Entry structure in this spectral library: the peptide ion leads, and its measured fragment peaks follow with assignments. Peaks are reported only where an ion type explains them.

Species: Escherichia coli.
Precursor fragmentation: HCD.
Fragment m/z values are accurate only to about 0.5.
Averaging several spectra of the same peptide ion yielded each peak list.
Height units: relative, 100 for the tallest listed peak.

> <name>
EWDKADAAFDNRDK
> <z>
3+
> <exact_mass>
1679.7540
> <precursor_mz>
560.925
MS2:
129.1 <24> [y1-18] 147.2 <15> [y1] 159.1 <14> [immonium W] 266.7 <31> [y4^2+] 288.1 <13> [a2]
298.2 <22> [b2-18] 324.2 <17> [y5^2+] 397.8 <20> [y6^2+] 468.7 <11> [y8^2+] 555.1 <100> [prec-18^3+]
617.0 <17> [y11-18^2+] 626.3 <11> [y11^2+] 630.3 <22> [b5] 647.3 <44> [y5] 683.5 <35> [y12^2+]
727.3 <25> [b6-18] 794.3 <29> [y6] 795.3 <9> [y6 M+1] 865.4 <9> [y7] 869.4 <27> [b8-18]
1131.5 <9> [b10-18]
Est. probability: 99%